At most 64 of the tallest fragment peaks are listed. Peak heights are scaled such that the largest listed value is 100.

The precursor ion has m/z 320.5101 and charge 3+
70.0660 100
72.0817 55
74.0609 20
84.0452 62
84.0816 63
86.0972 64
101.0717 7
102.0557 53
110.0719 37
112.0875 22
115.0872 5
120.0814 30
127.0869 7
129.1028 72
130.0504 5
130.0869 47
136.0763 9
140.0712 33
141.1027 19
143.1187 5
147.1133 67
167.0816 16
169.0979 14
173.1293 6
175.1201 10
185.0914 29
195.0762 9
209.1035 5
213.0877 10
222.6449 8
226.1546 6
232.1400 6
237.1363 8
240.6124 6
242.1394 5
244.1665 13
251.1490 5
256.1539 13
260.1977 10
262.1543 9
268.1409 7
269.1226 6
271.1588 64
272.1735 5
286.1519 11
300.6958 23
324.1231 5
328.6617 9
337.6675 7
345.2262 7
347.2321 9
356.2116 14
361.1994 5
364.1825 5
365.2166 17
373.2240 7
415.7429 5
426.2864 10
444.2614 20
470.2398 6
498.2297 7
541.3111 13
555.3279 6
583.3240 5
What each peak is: {"y1 +K": 147.1133, "y1^2": 74.0609, "y2 +I": 260.1977, "y3 +S": 347.2321, "y4^2 +P": 222.6449, "y5^2 +R": 300.6958, "y6^2 +E": 365.2166, "y7^2 +T": 415.7429, "y1-H2O": 129.1028, "y1-NH3": 130.0869, "y6-H2O^2": 356.2116, "b2-H2O": 213.0877, "b4-H2O": 498.2297, "a1": 102.0557, "internal ERPS": 470.2398, "immonium P": 70.0660, "immonium E-H2O": 84.0452, "immonium K-NH3": 84.0816, "immonium L/I": 86.0972, "immonium R-NH3": 112.0875}
Potential peptides:
1) ETERPSIK | 0.99
Mods: none; Theoretical neutral mass: 958.5084 Da; Precursor mass error: +0.1 ppm; Bonds covered: 7 of 7; Protein: Anillin (ANLN, Q9NQW6); Location: 683-690; Taxon: Homo sapiens; Precursor neutral mass: 958.508 Da

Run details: This one is from Homo sapiens. Sample details: treatment: vehicle (DMSO); time: 7 h; method: label-free. Protein digestion was performed with trypsin. MS2 fragmentation method: HCD.